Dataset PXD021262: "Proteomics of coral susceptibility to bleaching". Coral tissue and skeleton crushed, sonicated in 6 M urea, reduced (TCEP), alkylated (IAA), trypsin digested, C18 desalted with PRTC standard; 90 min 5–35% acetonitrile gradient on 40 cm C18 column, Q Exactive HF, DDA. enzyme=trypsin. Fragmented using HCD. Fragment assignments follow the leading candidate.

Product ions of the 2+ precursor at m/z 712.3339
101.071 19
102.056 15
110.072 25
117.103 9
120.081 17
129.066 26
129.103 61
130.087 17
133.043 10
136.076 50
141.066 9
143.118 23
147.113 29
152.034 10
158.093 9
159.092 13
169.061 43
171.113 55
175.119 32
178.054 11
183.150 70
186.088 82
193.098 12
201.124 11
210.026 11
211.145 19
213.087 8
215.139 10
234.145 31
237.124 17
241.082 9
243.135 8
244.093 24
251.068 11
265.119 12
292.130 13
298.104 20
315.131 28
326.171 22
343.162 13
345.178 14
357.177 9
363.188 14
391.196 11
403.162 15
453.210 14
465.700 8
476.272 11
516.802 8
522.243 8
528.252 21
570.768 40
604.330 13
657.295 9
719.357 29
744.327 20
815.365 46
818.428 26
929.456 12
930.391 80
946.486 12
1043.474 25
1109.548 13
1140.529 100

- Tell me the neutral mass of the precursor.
  Neutral mass = 2 × (m/z − 1.00728) = 1422.653 Da.

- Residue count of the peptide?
  Peptide length = 12 residues.

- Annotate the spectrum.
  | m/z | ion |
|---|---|
| 147.11 | y1 |
| 234.15 | y2 |
| 363.19 | y3 |
| 476.27 | y4 |
| 604.33 | y5 |
| 719.36 | y6 |
| 818.43 | y7 |
| 946.49 | y8 |
| 1109.55 | y9 |
| 186.09 | b2 |
| 315.13 | b3 |
| 129.10 | y1-H2O |
| 130.09 | y1-NH3 |
| 345.18 | y3-H2O |
| 929.46 | y8-NH3 |
| 169.06 | b2-NH3 |
| 298.10 | b3-NH3 |
| 930.39 | b8-H2O |
| 1043.47 | b9-H2O |
| 158.09 | a2 |
| 343.16 | internal QVD |
| 357.18 | internal DQL |
| 391.20 | internal YQV |
| 101.07 | immonium Q |
| 102.06 | immonium E |
| 136.08 | immonium Y |

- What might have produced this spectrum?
  GQEYQVDQLESK 90%